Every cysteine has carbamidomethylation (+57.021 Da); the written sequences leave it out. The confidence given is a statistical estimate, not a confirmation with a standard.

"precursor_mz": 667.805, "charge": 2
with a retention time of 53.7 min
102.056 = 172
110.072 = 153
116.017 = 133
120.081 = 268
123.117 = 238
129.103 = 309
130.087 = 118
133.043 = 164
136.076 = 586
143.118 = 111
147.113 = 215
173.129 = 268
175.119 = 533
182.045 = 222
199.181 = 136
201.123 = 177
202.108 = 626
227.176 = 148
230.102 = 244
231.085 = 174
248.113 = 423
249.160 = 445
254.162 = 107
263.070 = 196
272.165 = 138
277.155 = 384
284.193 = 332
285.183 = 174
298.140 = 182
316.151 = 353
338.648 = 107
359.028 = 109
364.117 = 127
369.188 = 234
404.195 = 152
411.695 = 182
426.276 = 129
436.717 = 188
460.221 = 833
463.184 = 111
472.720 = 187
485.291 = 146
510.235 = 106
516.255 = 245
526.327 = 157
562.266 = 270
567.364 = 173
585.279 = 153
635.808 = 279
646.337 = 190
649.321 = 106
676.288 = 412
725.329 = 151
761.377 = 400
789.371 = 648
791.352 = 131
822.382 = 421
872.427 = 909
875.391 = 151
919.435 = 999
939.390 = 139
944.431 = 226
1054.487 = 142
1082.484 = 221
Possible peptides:
1. VTDM[+15.9949]PEGWLDR (99%)
Modified residues: oxidation on M4
Chemical formula: C57H87N15O20S
Theoretical neutral mass: 1333.5973 Da
Share of listed intensity explained: 21%
Bonds covered: 5 of 10
Protein: L-type lectin-like domain-containing protein (Esi_0000_0111, D8LAZ3)
Residues whose order the peaks leave open: V1-T2, P5-E6, G7-D10
Peak labels: 102.06 Imm-E, 173.13 a2+, 175.12 y1+, 201.12 b2+, 298.14 b3-H2O+, 316.15 b3+, 436.72 y7++, 463.18 b4+, 510.24 y8++, 635.81 precursor-CH4SO++, 646.34 y5+, 872.43 y7+

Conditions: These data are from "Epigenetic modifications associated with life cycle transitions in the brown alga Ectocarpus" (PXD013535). Sampled organism(s): Ectocarpus siliculosus. Sample details: strain: Ec32; material: histones from isolated nuclei; extract: acid-extracted histones, SDS-PAGE gel band, protease digest. The protease here was trypsin. The spectra come from Q Exactive HF-X, and fragmentation was by HCD.